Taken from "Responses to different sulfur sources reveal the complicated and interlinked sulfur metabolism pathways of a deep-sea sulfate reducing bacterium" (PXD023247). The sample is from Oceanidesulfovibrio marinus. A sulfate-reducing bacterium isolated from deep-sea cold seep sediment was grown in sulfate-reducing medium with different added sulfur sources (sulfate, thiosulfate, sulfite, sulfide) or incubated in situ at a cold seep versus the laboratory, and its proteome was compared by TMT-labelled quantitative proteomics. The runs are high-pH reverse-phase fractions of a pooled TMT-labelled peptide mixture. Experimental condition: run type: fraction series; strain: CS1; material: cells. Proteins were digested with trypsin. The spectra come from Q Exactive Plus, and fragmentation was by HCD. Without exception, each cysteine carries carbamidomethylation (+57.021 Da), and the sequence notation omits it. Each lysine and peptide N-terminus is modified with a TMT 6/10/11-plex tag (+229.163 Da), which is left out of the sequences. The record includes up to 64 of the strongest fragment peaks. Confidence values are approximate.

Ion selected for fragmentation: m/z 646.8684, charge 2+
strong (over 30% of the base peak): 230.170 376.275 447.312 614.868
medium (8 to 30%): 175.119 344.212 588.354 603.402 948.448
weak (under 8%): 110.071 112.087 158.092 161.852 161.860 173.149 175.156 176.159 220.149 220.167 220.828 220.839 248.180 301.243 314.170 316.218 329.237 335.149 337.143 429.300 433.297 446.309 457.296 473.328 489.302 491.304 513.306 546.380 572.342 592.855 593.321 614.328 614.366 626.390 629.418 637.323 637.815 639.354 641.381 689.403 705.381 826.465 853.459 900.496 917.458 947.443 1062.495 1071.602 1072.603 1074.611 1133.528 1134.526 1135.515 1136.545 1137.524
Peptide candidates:
- VQM[Oxidation]TPDK, probability 0.99
Monoisotopic mass: 1291.7212 Da; Share of listed intensity explained: 50%; Bond coverage: 6 of 6; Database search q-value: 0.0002; Measured neutral mass: 1291.722 Da; Order taken from the database: none
Interpreted peaks: 230.170 (whole tag), 301.243 (a_1), 329.237 (b_1), 376.275 (y_1), 429.300 (a_2), 457.296 (b_2), 491.304 (y_2), 588.354 (y_3), 614.868 (precursor-CH4SO^2), 641.381 (b_4-CH4SO), 689.403 (y_4), 705.381 (b_4), 853.459 (b_6-CH4SO), 900.496 (y_6-CH4SO), 917.458 (b_6)